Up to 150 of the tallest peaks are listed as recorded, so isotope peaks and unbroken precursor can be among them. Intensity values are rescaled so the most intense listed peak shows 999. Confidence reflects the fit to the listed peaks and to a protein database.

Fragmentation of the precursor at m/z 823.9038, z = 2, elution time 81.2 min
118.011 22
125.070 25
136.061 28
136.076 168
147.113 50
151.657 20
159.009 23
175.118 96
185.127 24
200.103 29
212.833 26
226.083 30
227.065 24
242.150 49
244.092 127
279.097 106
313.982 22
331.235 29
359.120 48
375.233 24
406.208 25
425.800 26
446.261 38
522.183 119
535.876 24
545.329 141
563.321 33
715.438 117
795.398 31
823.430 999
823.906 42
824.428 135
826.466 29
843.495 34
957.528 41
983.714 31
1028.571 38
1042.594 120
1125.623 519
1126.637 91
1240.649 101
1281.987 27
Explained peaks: 147.113 (y1), 331.235 (y3), 446.261 (y4), 545.329 (y5), 715.438 (y7), 843.495 (y8), 957.528 (y9), 1028.571 (y10), 1125.623 (y11), 563.321 (y11^2), 1240.649 (y12), 279.097 (b2), 522.183 (b4), 826.466 (y8-NH3), 823.906 (prec^2), 185.127 (int(AL)), 244.092 (int(DQ)), 359.120 (int(DQD)), 136.076 (Y immonium)
Best hit: YDQDPANQGIVDALK (secure)
Modifications: none; Chemical formula: C71H111N19O26; Theoretical neutral mass: 1645.7948 Da; Error: -1.0 ppm; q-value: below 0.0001; Protein match: Leucine-specific-binding protein (livK, P04816); Location: 275-289; Precursor neutral mass: 1645.793 Da

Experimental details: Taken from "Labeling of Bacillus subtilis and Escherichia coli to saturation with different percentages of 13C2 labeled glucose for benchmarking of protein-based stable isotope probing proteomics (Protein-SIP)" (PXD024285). The study's record names Escherichia coli and Bacillus subtilis subsp. subtilis 6051-HGW. Benchmark for protein-based stable isotope probing: Escherichia coli and Bacillus subtilis pure cultures were grown to saturation labeling with glucose in which 0 to 10% was replaced by single-carbon labeled 13C2 glucose (eight levels, triplicate cultures). Proteomes were measured to test algorithms estimating 13C content of peptides. Experimental condition: strain: K12; material: cells; medium: M9 minimal medium with glucose; treatment: glucose-2-13C labeling; dose: 0% 13C2 glucose (natural abundance). The protease here was trypsin. MS2 spectra: HCD, acquired on Q Exactive Plus.